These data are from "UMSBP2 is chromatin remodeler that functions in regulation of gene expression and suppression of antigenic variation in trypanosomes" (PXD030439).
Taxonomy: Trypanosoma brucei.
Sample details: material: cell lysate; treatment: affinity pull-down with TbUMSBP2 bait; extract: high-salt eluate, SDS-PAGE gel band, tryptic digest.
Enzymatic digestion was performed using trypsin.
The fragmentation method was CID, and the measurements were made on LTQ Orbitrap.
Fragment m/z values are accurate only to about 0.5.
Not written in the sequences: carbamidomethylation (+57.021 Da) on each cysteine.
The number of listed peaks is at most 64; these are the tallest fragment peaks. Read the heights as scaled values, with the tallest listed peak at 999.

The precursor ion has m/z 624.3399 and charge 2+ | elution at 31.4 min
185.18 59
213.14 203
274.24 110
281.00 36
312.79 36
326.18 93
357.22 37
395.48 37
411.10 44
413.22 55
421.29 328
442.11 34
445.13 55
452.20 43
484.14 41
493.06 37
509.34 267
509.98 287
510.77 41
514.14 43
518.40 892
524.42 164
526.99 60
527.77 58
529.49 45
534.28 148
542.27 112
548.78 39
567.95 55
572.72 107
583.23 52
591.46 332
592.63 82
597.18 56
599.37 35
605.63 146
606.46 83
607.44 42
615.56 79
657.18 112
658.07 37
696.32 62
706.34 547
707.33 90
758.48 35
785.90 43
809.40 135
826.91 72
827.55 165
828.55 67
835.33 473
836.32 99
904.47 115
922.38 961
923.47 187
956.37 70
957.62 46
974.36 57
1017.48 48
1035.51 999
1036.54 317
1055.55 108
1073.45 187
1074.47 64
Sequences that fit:
#1 LVLSEDGLM(+15.99)VR, probability 0.99
PTMs: oxidation on M9 | Calculated monoisotopic mass: 1246.6591 Da | Mass error: +4.9 ppm | Bonds covered: 10 of 10 | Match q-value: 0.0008 | Protein match: La protein (Tb10.70.5360, Q38C07) | Neutral mass: 1246.665 Da
Marked peaks:
185.18,a2
213.14,b2
274.24,y2
326.18,b3
413.22,b4
421.29,y3
509.34,y9-18^2
518.40,y9^2
534.28,y4
542.27,b5
567.95,y10^2
591.46,y5
592.63,y5 13C
657.18,b6
658.07,b6 13C
696.32,b7-18
706.34,y6
707.33,y6 13C
809.40,b8-18
827.55,b8
828.55,b8 13C
835.33,y7
836.32,y7 13C
904.47,y8-18
922.38,y8
923.47,y8 13C
956.37,b9-18
974.36,b9
1017.48,y9-18
1035.51,y9
1036.54,y9 13C
1055.55,b10-18
1073.45,b10
1074.47,b10 13C